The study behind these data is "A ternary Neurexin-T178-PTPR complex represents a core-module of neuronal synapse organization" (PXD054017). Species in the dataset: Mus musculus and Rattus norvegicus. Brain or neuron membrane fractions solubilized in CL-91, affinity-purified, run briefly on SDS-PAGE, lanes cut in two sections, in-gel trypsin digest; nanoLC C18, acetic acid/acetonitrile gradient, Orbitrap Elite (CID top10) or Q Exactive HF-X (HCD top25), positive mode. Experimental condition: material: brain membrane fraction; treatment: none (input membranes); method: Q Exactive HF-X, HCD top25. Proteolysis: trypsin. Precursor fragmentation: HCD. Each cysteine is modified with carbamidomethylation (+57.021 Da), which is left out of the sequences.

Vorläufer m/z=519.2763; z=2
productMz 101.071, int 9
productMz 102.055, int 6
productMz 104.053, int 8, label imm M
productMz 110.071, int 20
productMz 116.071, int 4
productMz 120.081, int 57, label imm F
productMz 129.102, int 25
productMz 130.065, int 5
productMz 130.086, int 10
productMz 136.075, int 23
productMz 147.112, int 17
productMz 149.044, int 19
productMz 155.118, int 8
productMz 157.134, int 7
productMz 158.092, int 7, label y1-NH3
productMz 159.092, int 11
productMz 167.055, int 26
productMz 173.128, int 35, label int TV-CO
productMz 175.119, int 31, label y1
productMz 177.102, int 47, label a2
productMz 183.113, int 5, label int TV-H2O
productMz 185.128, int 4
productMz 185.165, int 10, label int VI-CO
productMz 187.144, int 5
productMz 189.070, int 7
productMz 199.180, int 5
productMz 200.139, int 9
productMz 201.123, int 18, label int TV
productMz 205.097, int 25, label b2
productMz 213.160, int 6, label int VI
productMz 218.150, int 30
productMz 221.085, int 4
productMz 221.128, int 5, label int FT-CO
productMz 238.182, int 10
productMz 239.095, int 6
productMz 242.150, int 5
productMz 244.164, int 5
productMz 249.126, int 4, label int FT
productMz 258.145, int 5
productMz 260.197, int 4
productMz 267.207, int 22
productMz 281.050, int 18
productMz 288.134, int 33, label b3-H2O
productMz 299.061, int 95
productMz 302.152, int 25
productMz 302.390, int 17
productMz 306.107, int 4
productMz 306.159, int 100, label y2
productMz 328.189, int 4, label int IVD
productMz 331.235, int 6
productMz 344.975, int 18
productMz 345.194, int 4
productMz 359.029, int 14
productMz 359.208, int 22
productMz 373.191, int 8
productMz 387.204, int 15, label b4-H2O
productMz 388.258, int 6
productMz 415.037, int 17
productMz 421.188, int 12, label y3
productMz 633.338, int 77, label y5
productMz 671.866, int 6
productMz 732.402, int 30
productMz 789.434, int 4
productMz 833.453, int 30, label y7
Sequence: GFTVIVDMR
Assignment confidence: secure, 99%
Other possibilities: -
Mods: none
Molecular formula: C46H76N12O13S
Monoisotopic mass: 1036.5376 Da
Mass error: +0.5 ppm
Explained intensity: 47%
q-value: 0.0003
Observed mass: 1036.538 Da
Stretches of unproven order: G1-F2, T3-V4, I5-V6